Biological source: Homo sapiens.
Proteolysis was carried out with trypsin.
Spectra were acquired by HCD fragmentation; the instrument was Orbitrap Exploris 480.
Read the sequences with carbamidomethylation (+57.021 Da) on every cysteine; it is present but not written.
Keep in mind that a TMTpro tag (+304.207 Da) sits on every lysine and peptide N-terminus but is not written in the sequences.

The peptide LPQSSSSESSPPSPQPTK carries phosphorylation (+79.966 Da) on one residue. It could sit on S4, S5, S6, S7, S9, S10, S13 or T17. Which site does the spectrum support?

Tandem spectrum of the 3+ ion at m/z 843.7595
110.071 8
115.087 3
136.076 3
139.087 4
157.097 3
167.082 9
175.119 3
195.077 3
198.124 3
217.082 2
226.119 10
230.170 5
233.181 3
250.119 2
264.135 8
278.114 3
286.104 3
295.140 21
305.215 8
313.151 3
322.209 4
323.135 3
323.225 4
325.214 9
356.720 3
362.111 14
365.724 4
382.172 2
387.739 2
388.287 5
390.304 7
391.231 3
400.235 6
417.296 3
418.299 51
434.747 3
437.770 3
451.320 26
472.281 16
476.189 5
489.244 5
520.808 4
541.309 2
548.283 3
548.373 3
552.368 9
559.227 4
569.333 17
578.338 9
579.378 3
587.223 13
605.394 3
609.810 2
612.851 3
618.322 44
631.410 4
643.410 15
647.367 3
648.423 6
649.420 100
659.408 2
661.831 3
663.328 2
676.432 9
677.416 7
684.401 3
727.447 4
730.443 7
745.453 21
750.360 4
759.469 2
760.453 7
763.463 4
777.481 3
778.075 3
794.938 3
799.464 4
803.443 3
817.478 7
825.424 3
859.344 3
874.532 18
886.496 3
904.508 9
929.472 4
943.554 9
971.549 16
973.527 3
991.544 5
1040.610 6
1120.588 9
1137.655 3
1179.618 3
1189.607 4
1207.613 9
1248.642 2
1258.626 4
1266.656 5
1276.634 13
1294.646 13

The modification resides on S13; written in full, LPQSSSSESSPPS(+79.97)PQPTK. S13 fits y(8)++ at 618.322 and b(10) at 1294.646; the alternative, S10, fails to. The site that agrees with y(8)++ at 618.322, b(9) at 1207.613 and b(10) at 1294.646 is S13 and not S9. y(2) at 552.368, y(3) at 649.420 and y(5) at 874.532: consistent with S13, not with T17.

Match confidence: secure, 99%
Identified fragments: y(1) = 451.320; y(2) = 552.368; y(3) = 649.420; y(3)++ = 325.214; y(4) = 777.481; y(5) = 874.532; y(5)++ = 437.770; y(8)++ = 618.322; b(1) = 418.299; b(3) = 643.410; b(4) = 730.443; b(5) = 817.478; b(6) = 904.508; b(7) = 991.544; b(8) = 1120.588; b(9) = 1207.613; b(10) = 1294.646; y(3)-H2O = 631.410; y(4)-H2O = 759.469; y(4)-NH3 = 760.453; y(6)-H3PO4 = 943.554; y(6)-H3PO4++ = 472.281; y(7)-H3PO4 = 1040.610; y(7)-H3PO4++ = 520.808; y(8)-H3PO4 = 1137.655; y(8)-H3PO4++ = 569.333; y(8)-NH3++ = 609.810; y(9)-H3PO4++ = 612.851; b(5)-H2O = 799.464; b(6)-H2O = 886.496; b(7)-H2O = 973.527; b(9)-H2O = 1189.607; b(10)-H2O = 1276.634; a(1) = 390.304; a(9) = 1179.618; a(10) = 1266.656; internal-PQ-CO = 198.124; internal-SE = 217.082; internal-PQ = 226.119; internal-PQS-H2O = 295.140; internal-PQS = 313.151; internal-PPS(+79.97) = 362.111; internal-PPS(+79.97)PQ = 587.223; whole tag = 305.215